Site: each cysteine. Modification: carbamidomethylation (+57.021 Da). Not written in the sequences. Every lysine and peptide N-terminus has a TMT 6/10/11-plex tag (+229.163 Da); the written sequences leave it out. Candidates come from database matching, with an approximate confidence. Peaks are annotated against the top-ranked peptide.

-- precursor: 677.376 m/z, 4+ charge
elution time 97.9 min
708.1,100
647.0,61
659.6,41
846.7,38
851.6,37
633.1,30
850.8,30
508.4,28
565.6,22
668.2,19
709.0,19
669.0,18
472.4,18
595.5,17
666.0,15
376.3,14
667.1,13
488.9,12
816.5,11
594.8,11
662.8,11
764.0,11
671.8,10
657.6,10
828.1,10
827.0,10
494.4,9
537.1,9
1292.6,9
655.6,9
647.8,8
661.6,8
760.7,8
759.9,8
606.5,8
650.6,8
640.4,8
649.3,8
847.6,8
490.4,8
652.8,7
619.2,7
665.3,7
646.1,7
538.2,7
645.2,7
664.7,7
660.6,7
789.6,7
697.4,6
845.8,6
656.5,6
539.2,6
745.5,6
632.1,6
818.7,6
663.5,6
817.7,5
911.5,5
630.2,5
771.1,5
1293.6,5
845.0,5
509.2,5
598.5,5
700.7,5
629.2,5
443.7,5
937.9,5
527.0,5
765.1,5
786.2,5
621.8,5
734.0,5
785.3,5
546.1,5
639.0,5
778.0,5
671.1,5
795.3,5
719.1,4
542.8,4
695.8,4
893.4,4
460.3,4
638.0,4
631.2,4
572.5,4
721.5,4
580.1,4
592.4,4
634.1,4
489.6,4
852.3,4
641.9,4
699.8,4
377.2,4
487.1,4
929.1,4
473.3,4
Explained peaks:
376.3 y1
377.2 y1 M+1
488.9 y4^2
490.4 y2
508.4 b7^2
537.1 b8^2
565.6 b9^2
572.5 b3
619.2 y3
647.0 b10^2
659.6 y7^2
708.1 y8^2
759.9 b12^2
789.6 y9^2
816.5 b13^2
846.7 y11^2
1292.6 b10
1293.6 b10 M+1
ID: RGEAGWEGGYPEIVKENK [99%]
Modified residues: only the fixed ones | Intensity explained: 37% | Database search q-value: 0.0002 | Protein match: RNA cytosine C(5)-methyltransferase NSUN2 (NSUN2, Q08J23) | Neutral mass: 2705.475 Da | Order not fixed by the main ion series: R1-E3, A4-E7

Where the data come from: Sampled organism(s): Homo sapiens. The digest was prepared with trypsin. Note that the data were acquired on Orbitrap Fusion Lumos with CID fragmentation. Low-resolution MS/MS; allow 0.5 m/z on fragment masses.